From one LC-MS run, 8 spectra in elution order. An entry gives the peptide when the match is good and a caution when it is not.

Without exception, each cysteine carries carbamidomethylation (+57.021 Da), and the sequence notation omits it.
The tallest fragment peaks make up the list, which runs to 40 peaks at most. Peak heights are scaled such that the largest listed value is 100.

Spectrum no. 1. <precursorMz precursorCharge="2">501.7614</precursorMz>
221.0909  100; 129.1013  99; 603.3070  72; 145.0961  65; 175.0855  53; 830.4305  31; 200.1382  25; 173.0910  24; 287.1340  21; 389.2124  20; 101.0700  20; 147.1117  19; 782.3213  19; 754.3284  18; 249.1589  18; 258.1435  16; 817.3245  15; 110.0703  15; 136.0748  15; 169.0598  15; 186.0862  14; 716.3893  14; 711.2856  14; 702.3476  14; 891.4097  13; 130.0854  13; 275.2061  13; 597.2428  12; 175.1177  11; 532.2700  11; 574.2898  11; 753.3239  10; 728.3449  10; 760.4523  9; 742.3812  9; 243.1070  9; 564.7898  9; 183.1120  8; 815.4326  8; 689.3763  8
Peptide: TANIAE(+14.02)NQK
Conf.: 90%
Lower-ranked matches: -
Modified residues: methylation on E6
Bonds covered: 6 of 8
Protein's organism: Flavobacterium johnsoniae
Order taken from the database: T1-A2, N7-Q8
Fragment annotation: immonium Q 101.0700 | y1-18 129.1013 | y1-17 130.0854 | a2 145.0961 | y1 147.1117 | b2 173.0910 | y2-17 258.1435 | b3 287.1340 | y3 389.2124 | y4 532.2700 | y5 603.3070 | y6 716.3893 | y7 830.4305

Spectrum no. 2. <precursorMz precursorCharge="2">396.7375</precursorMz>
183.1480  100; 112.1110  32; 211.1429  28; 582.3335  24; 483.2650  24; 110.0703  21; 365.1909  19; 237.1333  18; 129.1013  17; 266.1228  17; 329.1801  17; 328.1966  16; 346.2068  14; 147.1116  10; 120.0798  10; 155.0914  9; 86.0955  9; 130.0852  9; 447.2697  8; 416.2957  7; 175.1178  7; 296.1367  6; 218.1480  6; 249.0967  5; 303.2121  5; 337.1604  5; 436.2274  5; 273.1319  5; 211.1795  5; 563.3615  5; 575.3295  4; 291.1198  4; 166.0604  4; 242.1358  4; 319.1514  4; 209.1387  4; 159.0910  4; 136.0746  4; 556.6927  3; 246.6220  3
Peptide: (+26.02)-ALVHQAK
Conf.: 85%
Lower-ranked matches: another sequence or form [15%]
Modified residues: an acetaldehyde adduct on the N-terminus
Bonds covered: 5 of 6
Protein's organism: Flavobacterium johnsoniae
Order taken from the database: A1-L2
Fragment annotation: immonium L/I 86.0955 | immonium H 110.0703 | y1-18 129.1013 | y1-17 130.0852 | y1 147.1116 | a2 183.1480 | int VH-28 209.1387 | b2 211.1429 | y2 218.1480 | int VH 237.1333 | y4^2 242.1358 | int HQ 266.1228 | y3-18 328.1966 | y3-17 329.1801 | int HQA 337.1604 | y3 346.2068 | int VHQ 365.1909 | int VHQA 436.2274 | b4 447.2697 | y4 483.2650 | b5 575.3295 | y5 582.3335

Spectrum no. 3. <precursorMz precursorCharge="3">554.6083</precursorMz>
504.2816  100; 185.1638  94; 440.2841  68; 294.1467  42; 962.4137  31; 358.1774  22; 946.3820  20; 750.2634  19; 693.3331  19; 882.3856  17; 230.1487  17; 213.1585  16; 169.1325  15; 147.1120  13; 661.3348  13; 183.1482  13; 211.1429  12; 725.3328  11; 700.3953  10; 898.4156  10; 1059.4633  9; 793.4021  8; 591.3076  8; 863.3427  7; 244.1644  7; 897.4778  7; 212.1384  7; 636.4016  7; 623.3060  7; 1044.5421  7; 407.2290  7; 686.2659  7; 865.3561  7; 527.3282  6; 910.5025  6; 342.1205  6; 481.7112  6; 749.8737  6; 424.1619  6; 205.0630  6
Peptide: VIGMHFM(+31.99)NPVPIM(+15.99)K
Conf.: 55%
Lower-ranked matches: VIGM(+31.99)HFMNPVPIM(+15.99)K [35%]; another sequence or form [10%]
The doubt is over which residue is modified.
Protein's organism: Flavobacterium johnsoniae
Fragment annotation for the first candidate: y1 147.1120 | int PI-28 183.1482 | a2 185.1638 | int PI 211.1429 | b2 213.1585 | y2-64 230.1487 | y2 294.1467 | int PIM(+15.99) 358.1774 | y3 407.2290 | y4-64 440.2841 | b8^2 481.7112 | y4 504.2816 | y6-64 636.4016 | y12-64^2 693.3331 | y6 700.3953 | y12^2 725.3328 | b8 962.4137 | b9 1059.4633

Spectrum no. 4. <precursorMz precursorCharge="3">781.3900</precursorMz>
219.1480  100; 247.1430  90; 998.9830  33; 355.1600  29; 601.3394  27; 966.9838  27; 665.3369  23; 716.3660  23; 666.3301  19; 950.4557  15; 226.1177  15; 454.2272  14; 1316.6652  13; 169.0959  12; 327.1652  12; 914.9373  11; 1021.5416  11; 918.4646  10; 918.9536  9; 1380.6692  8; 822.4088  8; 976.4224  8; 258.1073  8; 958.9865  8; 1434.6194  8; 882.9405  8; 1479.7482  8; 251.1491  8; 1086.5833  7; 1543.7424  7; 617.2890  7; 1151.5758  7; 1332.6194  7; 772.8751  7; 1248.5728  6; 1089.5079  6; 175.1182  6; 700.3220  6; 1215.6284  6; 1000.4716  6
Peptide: VFVPAGEVYTEEIKN(+0.98)SQM(+15.99)RK
Conf.: 40%
Lower-ranked matches: another sequence or form [60%]
Fragment annotation: int PA 169.0959 | a2 219.1480 | int PAG 226.1177 | b2 247.1430 | int AGE 258.1073 | int PAGE 355.1600 | int PAGEV 454.2272 | y5-64 601.3394 | int PAGEVY 617.2890 | y5 665.3369 | y6-64 716.3660 | b16^2 882.9405 | y15^2 914.9373 | y16^2 950.4557 | y17-64^2 966.9838 | y17^2 998.9830 | y8 1021.5416 | y9-64 1086.5833 | y10-64 1215.6284 | y11 1380.6692 | y12 1543.7424

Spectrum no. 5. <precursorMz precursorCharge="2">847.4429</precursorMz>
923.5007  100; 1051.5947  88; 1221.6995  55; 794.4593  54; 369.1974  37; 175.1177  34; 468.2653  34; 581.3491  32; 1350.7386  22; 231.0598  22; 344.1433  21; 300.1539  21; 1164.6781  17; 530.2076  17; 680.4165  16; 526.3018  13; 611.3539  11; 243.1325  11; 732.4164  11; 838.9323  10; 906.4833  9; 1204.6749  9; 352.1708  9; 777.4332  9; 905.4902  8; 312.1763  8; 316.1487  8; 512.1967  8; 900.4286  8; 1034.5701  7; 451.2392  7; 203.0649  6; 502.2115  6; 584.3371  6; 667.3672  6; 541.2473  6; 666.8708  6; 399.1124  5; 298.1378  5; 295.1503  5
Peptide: DDLEGLKENVIVGHR
Conf.: 99%
Lower-ranked matches: -
Modified residues: none
Bonds covered: 13 of 14
Protein's organism: Flavobacterium johnsoniae
Order taken from the database: none
Fragment annotation: y1 175.1177 | a2 203.0649 | b2 231.0598 | int LE 243.1325 | y2-17 295.1503 | int LEG 300.1539 | y2 312.1763 | a3 316.1487 | b3 344.1433 | y3-17 352.1708 | y3 369.1974 | y4-17 451.2392 | y4 468.2653 | a5 502.2115 | b5-18 512.1967 | y9^2 526.3018 | b5 530.2076 | y5 581.3491 | y11^2 611.3539 | y12-18^2 666.8708 | y12-17^2 667.3672 | y6 680.4165 | y13^2 732.4164 | y7-17 777.4332 | y7 794.4593 | parent-17^2 838.9323 | b8 900.4286 | y8-18 905.4902 | y8 923.5007 | y9-17 1034.5701 | y9 1051.5947 | y10 1164.6781 | y11-17 1204.6749 | y11 1221.6995 | y12 1350.7386

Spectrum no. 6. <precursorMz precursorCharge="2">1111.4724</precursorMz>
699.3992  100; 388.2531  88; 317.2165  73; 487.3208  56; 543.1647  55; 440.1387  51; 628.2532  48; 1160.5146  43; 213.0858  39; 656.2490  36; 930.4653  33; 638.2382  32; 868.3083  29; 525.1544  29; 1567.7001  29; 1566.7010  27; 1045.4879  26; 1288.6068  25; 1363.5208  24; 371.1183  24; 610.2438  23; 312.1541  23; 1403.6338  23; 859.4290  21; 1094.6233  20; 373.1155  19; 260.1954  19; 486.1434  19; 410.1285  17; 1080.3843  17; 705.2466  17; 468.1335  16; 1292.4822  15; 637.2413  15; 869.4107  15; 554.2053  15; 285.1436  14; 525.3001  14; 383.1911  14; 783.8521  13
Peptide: D(-18.01)TDGDGIYDKDDACPDVAGLK
Conf.: 30%
Lower-ranked matches: DTD(-18.01)GDGIYDKDDACPDVAGLK [30%]; DT(-18.01)DGDGIYDKDDACPDVAGLK [15%]; DTDGD(-18.01)GIYDKDDACPDVAGLK [10%]
The doubt is over which residue is modified.
Protein's organism: Flavobacterium johnsoniae
Fragment annotation for the first candidate: int PD 213.0858 | y2 260.1954 | int PDV 312.1541 | y3 317.2165 | b4 371.1183 | int CPD 373.1155 | int PDVA 383.1911 | y4 388.2531 | b5-18 468.1335 | b5 486.1434 | y5 487.3208 | b6-18 525.1544 | b6 543.1647 | a7 628.2532 | b7-18 638.2382 | b7 656.2490 | y7 699.3992 | y14^2 783.8521 | y8 859.4290 | y9 930.4653 | y10 1045.4879 | y11 1160.5146 | y12 1288.6068 | b12 1292.4822 | b13 1363.5208 | y13 1403.6338 | y14 1566.7010 | y14 M+1 1567.7001

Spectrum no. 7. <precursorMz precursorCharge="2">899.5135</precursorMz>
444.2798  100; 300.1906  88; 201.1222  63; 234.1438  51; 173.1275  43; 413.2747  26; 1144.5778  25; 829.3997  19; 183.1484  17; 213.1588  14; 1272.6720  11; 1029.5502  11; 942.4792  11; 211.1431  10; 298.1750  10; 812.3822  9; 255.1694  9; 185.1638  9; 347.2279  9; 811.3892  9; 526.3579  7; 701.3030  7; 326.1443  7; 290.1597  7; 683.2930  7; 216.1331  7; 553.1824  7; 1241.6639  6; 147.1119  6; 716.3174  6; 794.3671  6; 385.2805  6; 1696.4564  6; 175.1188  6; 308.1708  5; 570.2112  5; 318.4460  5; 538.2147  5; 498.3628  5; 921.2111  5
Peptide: SIVLLKN(+0.98)ENQTLPISK
Conf.: 90%
Lower-ranked matches: -
Modified residues: deamidation on N7
Bonds covered: 11 of 15
Protein's organism: Flavobacterium johnsoniae
Order taken from the database: S1-I2, E8-T11
Fragment annotation: y1 147.1119 | a2 173.1275 | int LP-28 183.1484 | int IV-28 185.1638 | b2 201.1222 | int LP 211.1431 | int IV 213.1588 | y2-18 216.1331 | y2 234.1438 | int PIS 298.1750 | b3 300.1906 | y3 347.2279 | a4 385.2805 | b4 413.2747 | y4 444.2798 | a5 498.3628 | b5 526.3579 | y9 1029.5502 | y10 1144.5778 | b11 1241.6639 | y11 1272.6720

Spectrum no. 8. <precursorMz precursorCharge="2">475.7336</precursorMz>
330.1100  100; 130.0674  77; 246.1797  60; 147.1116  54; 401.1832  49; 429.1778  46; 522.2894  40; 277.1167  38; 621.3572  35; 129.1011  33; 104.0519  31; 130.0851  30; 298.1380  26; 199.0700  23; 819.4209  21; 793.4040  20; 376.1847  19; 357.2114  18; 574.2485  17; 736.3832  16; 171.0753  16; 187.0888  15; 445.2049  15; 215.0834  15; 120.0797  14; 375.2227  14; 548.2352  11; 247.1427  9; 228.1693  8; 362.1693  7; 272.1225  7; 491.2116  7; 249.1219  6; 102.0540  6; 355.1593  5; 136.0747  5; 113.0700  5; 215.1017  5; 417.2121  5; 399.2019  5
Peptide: (+26.02)-MGDVFEVK
Conf.: 90%
Lower-ranked matches: -
Modified residues: an acetaldehyde adduct on the N-terminus
Bonds covered: 7 of 7
Protein's organism: Flavobacterium johnsoniae
Order taken from the database: none
Fragment annotation: immonium E 102.0540 | immonium M 104.0519 | immonium F 120.0797 | y1-18 129.1011 | a1 130.0674 | y1-17 130.0851 | y1 147.1116 | a2 187.0888 | b2 215.0834 | int DV 215.1017 | y2-18 228.1693 | y2 246.1797 | int VF 247.1427 | int FE-28 249.1219 | int GDV 272.1225 | int FE 277.1167 | b3 330.1100 | y3-18 357.2114 | int DVF 362.1693 | y3 375.2227 | int VFE 376.1847 | a4 401.1832 | b4 429.1778 | int DVFE 491.2116 | y4 522.2894 | y5 621.3572 | y6 736.3832 | y7 793.4040

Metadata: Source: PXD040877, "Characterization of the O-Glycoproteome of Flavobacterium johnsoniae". The sample was prepared from Flavobacterium johnsoniae UW101. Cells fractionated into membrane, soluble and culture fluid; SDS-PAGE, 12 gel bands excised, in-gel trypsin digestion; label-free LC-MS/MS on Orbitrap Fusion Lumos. The sample: strain: UW101; material: soluble fraction; extract: SDS-PAGE gel bands, trypsin digest. The protease here was trypsin. Tandem mass spectra were obtained on Orbitrap Fusion Lumos.